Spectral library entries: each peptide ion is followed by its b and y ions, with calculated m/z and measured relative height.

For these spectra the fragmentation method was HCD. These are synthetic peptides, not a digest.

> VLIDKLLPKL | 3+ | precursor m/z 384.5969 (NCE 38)
132.10 11 y1
179.13 1 y3^2
213.16 17 b2
260.20 58 y2
326.24 1 b3
357.25 100 y3
413.77 3 y7^2
441.27 1 b4
569.37 1 b5
682.45 2 b6
711.51 5 y6
826.54 10 y7
939.62 1 y8

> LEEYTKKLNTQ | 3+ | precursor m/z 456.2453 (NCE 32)
147.08 100 y1
243.13 64 b2
248.12 54 y2
362.17 7 y3
366.22 3 y6^2
372.18 14 b3
416.75 15 y7^2
446.74 1 b7^2
475.25 4 y4
498.28 49 y8^2
503.28 2 b8^2
535.24 2 b4
560.31 2 b9^2
562.80 50 y9^2
603.35 31 y5
627.32 93 y10^2
636.29 1 b5
731.44 25 y6
832.49 33 y7
892.48 6 b7
995.55 13 y8
1005.56 1 b8

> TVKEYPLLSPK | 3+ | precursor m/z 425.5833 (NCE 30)
147.11 45 y1
201.12 21 b2
244.17 89 y2
327.71 21 y6^2
331.20 51 y3
359.69 16 b6^2
416.23 100 b7^2
444.28 46 y4
458.26 13 b4
537.81 14 y9^2
557.37 48 y5
621.32 61 b5
654.42 21 y6

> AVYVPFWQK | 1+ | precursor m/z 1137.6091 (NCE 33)
171.11 11 b2
275.17 13 y2
334.18 57 b3
433.24 7 b4
461.25 43 y3
530.30 5 b5
608.32 11 y4
705.37 100 y5
804.44 11 y6
967.50 3 y7

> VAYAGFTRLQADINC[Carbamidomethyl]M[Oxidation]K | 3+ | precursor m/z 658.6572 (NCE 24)
147.11 1 y1
171.11 28 b2
294.15 1 y2
334.18 24 b3
405.21 10 b4
433.73 1 b8^2
454.18 1 y3
462.23 2 b5
498.22 1 y8^2
554.30 1 b10^2
568.22 3 y4
609.30 1 b6
632.81 3 y10^2
647.33 1 b12^2
681.31 4 y5
683.33 13 y11^2
710.35 1 b7
756.87 14 y12^2
785.38 100 y13^2
796.33 2 y6
820.90 64 y14^2
866.45 1 b8
867.37 4 y7
902.43 66 y15^2
937.95 20 y16^2
979.54 1 b9
995.43 1 y8
1108.51 1 y9

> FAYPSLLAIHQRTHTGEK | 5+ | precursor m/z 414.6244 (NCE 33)
147.11 100 y1
219.11 33 b2
276.16 3 y2
286.15 6 y5^2
333.18 16 y3
365.19 31 y9^3
382.18 29 b3
402.88 12 y10^3
414.72 4 y7^2
426.56 23 y11^3
434.22 16 y4
464.26 14 y12^3
478.75 27 y8^2
547.28 84 y9^2
563.31 3 y15^3
571.28 4 y5
603.82 37 y10^2
621.34 3 b11^2
639.34 46 y11^2
672.33 5 y6
695.88 20 y12^2
795.94 5 y14^2
828.43 8 y7
844.47 5 y15^2
956.49 13 y8
1093.55 3 y9

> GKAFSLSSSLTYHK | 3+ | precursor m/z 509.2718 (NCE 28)
147.11 45 y1
186.12 75 b2
257.16 13 b3
284.17 29 y2
302.68 8 b6^2
331.19 20 y5^2
374.70 26 y6^2
404.23 11 b4
418.22 31 y7^2
447.24 32 y3
461.74 45 y8^2
491.26 52 b5
518.28 28 y9^2
540.29 14 b11^2
548.28 100 y4
561.79 38 y10^2
604.35 42 b6
635.33 49 y11^2
661.37 57 y5
670.85 84 y12^2
690.35 21 b13^2
691.38 24 b7
748.40 50 y6
835.43 50 y7
865.44 13 b9
922.46 56 y8
1122.58 12 y10